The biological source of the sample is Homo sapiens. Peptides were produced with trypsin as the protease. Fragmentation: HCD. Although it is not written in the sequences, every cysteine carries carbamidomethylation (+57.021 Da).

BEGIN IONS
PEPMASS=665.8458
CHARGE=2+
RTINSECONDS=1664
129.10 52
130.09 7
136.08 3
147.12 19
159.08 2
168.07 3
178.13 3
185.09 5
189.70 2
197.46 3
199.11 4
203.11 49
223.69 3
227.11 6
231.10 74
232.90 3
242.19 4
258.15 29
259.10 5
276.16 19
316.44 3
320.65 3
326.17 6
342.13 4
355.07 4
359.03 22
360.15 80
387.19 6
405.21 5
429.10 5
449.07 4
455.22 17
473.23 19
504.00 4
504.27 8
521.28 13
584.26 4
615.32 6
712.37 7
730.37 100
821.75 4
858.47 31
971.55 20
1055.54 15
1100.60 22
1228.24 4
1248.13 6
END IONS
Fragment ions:
y1-H2O 129.10
y1-NH3 130.09
y1 147.12
int. PQ[+0.9840]-CO 199.11
a2 203.11
int. PQ[+0.9840] 227.11
b2 231.10
int. LK 242.19
y2-H2O 258.15
int. EE 259.10
y2 276.16
int. PQ[+0.9840]V 326.17
b3-H2O 342.13
b3 360.15
y3-H2O 387.19
b7-H2O++ 405.21
b4-H2O 455.22
b4 473.23
y4 504.27
int. PQ[+0.9840]VEE 584.26
y10++ 615.32
y6-H2O 712.37
y6 730.37
y7 858.47
y8 971.55
b9 1055.54
y9 1100.60
Match: TEELKPQ[+0.9840]VEEK
How sure: 0.99
Elemental formula: C57H95N13O23; Theoretical neutral mass: 1329.6664 Da; Share of listed intensity explained: 86%; Cleavages seen: 8 of 10; Observed mass: 1329.677 Da